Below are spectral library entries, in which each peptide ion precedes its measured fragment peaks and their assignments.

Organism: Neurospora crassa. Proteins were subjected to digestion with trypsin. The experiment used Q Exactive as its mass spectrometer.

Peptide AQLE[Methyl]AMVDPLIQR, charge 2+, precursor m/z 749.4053
101.072 / 5 [Imm-Q]
110.071 / 7
116.071 / 7
120.081 / 14
129.102 / 19
130.087 / 4
136.076 / 15
147.113 / 7
159.092 / 7
175.119 / 12 [y1+]
183.076 / 12 [b2-NH3+]
184.075 / 4
197.129 / 5
199.180 / 6 [LI-CO internal]
200.103 / 53 [b2+]
211.144 / 4 [PL internal]
215.140 / 5
226.119 / 5
227.177 / 5 [LI internal]
228.135 / 4
229.155 / 7 [LE[Methyl]-CO internal]
237.135 / 8
245.130 / 4
255.145 / 9
257.149 / 9 [LE[Methyl] internal]
313.186 / 13 [b3+]
328.186 / 7 [LE[Methyl]A internal]
350.218 / 10
368.182 / 4
439.220 / 6 [b4-NH3+]
609.373 / 4 [y5-NH3+]
626.398 / 100 [y5+]
741.422 / 9 [y6+]
840.493 / 8 [y7+]
921.500 / 4
971.530 / 12 [y8+]
1042.568 / 13 [y9+]
1185.633 / 8 [y10+]
1186.621 / 4
1298.701 / 5 [y11+]
Conf.: good